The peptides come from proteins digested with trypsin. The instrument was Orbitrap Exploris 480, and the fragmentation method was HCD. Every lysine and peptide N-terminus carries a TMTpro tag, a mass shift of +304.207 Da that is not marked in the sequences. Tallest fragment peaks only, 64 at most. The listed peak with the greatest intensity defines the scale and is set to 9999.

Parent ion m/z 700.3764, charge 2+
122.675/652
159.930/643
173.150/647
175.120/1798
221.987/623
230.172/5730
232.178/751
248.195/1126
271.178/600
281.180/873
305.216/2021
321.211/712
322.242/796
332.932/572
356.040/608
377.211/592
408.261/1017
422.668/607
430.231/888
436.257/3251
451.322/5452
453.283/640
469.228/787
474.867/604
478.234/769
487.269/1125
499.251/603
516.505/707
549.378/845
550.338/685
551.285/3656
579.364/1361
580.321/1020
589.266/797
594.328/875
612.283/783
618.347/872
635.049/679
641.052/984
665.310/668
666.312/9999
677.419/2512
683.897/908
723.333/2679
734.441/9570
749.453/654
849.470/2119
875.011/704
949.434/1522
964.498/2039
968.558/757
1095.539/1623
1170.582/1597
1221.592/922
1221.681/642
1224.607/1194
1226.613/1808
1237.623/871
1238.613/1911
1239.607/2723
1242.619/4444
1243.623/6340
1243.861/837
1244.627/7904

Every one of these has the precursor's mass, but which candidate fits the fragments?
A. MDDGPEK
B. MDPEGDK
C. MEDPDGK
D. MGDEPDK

Candidate A. A count of matched b and y ions gives 10 for A, 6 for B, 4 for C and 4 for D.

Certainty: secure
Ion assignments:
tag ion 305.216
a1 408.261
b1 436.257
y1 451.322
b2 551.285
b3 666.312
y3 677.419
b4 723.333
y4 734.441
y5 849.470
b6 949.434
y6 964.498